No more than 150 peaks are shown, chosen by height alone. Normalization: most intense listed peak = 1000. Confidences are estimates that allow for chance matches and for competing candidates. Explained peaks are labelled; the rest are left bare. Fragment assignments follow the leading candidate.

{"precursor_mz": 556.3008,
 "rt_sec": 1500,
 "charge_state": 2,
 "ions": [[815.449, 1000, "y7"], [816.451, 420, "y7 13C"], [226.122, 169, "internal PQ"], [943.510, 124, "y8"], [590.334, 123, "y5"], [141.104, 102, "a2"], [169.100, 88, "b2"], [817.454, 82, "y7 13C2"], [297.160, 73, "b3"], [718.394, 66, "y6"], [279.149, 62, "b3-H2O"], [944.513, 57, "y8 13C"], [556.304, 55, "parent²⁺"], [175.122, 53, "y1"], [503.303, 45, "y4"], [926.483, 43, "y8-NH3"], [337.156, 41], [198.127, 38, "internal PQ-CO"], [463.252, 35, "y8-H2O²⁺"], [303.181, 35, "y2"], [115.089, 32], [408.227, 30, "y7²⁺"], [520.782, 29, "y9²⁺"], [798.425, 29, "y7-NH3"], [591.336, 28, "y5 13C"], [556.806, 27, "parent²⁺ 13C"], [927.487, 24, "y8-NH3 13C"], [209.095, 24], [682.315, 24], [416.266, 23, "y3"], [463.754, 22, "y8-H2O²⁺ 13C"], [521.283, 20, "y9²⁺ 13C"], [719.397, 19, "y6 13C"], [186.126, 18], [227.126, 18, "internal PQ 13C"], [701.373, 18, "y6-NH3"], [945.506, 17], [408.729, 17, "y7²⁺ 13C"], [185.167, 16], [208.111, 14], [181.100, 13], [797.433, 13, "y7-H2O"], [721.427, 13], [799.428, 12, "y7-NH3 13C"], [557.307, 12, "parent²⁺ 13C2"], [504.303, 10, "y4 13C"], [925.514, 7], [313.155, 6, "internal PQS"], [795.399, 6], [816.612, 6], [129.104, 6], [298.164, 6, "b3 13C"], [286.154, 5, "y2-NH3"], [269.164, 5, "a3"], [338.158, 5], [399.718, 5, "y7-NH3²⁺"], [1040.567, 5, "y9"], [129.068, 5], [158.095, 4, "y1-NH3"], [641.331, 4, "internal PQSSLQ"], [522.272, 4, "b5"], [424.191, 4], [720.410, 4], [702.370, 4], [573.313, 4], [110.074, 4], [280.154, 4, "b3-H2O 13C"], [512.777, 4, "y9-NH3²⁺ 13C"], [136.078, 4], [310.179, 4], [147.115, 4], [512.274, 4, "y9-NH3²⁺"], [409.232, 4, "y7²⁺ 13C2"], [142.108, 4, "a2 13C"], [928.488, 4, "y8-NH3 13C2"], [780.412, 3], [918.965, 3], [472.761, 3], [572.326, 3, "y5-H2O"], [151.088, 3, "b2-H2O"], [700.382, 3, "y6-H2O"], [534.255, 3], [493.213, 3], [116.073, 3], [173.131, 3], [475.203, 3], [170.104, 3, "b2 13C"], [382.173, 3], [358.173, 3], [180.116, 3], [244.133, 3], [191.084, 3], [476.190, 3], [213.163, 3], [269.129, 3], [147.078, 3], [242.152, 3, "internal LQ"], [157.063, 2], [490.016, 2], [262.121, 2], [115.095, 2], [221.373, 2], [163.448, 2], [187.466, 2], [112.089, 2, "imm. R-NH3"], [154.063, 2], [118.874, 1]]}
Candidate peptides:
  APQPQSSLQR	almost certain
Modifications: none | Molecular formula: C46H78N16O16 | Calculated mass: 1110.5782 Da | Precursor error: +8.0 ppm | Intensity explained: 90% | Bonds covered: 9 of 9 | Species: Homo sapiens | Residues whose order the peaks leave open: none

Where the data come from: The analysed material came from Homo sapiens. Spectra were acquired by HCD fragmentation.